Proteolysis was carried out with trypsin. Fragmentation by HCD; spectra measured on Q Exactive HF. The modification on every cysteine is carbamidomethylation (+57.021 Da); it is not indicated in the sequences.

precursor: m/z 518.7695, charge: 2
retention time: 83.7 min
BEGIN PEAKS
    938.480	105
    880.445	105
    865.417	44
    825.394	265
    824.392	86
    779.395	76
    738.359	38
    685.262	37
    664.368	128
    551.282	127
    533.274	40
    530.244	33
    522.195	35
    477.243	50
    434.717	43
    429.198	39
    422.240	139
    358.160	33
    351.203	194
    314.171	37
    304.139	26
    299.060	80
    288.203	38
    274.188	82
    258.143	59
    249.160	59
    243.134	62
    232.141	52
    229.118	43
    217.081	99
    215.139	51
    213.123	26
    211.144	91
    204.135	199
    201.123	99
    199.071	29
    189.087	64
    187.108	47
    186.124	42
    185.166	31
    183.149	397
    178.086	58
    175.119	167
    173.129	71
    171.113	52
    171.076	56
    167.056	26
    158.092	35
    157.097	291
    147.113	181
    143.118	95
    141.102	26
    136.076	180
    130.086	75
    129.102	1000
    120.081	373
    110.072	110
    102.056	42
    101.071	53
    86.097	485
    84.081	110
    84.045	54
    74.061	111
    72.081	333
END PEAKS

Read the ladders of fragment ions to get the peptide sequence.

The precursor's neutral mass is 1035.524 Da, given m/z 518.7695 and charge 2+.

Here is the y series, read from the C-terminus and starting from water plus a proton (19.018):
y1 147.113: +128.095 = K
y2 204.135: +57.022 = G
y3 351.203: +147.068 = F
y4 422.240: +71.037 = A
y5 551.282: +129.042 = E
y6 664.368: +113.086 = L/I
y7 779.395: +115.027 = D
y8 880.445: +101.050 = T
From the end of the y ladder to the whole peptide (MH+): 156.09 = a gap that could be R, or G + V

b ions, from the N-terminus, starting at a proton (1.007):
b(n) 157.097: +156.090 = a gap that could be R, or G + V
b(n) 258.143: +101.046 = T

So far the sequence reads <gap 156.090>TDLEAFGK, with masses in place of the unread parts. Any L could be I.

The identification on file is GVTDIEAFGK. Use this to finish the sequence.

- GV: calculated 156.090, observed 156.090
The peptide's calculated mass is 1035.524 Da.

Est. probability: 99%
Annotated peaks: {"Imm-V": 72.081, "Imm-T": 74.061, "Imm-E-H2O": 84.045, "Imm-K-NH3": 84.081, "Imm-L/I": 86.097, "Imm-E": 102.056, "Imm-F": 120.081, "a2": 129.102, "y1-NH3": 130.086, "y1": 147.113, "b2": 157.097, "VT-CO internal": 173.129, "y2-H2O": 186.124, "y2-NH3": 187.108, "TD-CO internal": 189.087, "TD-H2O internal": 199.071, "VT internal": 201.123, "y2": 204.135, "IE-CO internal": 215.139, "TD internal": 217.081, "DI internal": 229.118, "IE internal": 243.134, "b3": 258.143, "IEA internal": 314.171, "y3": 351.203, "DIE internal": 358.160, "y4": 422.240, "DIEA internal": 429.198, "y5-H2O": 533.274, "y5": 551.282, "y6": 664.368, "y7": 779.395, "y8": 880.445}